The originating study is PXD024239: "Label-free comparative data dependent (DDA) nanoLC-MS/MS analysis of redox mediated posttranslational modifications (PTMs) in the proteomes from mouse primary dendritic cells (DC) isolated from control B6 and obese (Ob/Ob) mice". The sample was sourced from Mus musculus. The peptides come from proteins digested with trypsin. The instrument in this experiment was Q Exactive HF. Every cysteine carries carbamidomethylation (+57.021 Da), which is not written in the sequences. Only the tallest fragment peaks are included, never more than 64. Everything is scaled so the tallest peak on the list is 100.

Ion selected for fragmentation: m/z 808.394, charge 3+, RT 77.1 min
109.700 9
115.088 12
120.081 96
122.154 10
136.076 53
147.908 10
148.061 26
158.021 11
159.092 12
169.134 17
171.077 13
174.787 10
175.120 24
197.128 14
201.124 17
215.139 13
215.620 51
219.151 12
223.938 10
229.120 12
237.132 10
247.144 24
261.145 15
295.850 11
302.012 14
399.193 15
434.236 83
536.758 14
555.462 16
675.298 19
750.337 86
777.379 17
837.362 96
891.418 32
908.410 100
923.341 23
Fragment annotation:
* 175.120 = y_1
* 434.236 = y_4
* 750.337 = y_8
* 837.362 = y_9
* 908.410 = y_10
* 247.144 = b_2
* 777.379 = b_6
* 891.418 = b_7
* 675.298 = y_7-H2O
* 219.151 = a_2
* 169.134 = PV-CO internal
* 197.128 = PV internal
* 201.124 = DL-CO internal
* 229.120 = DL internal
* 120.081 = immonium F
* 159.092 = immonium W
Candidates, best first: {"VFICAWNPVSDLLASGSGDSTAR": "90%"}
Mods: only the fixed ones | Elemental formula: C105H163N29O35S | Theoretical neutral mass: 2422.1587 Da | Intensity explained: 66% | Bonds covered: 8 of 22 | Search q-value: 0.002 | Peptide ends: one end was not made by the enzyme | Order taken from the database: V1-F2, I3-W6, P8-L13, G16-D19, S20-A22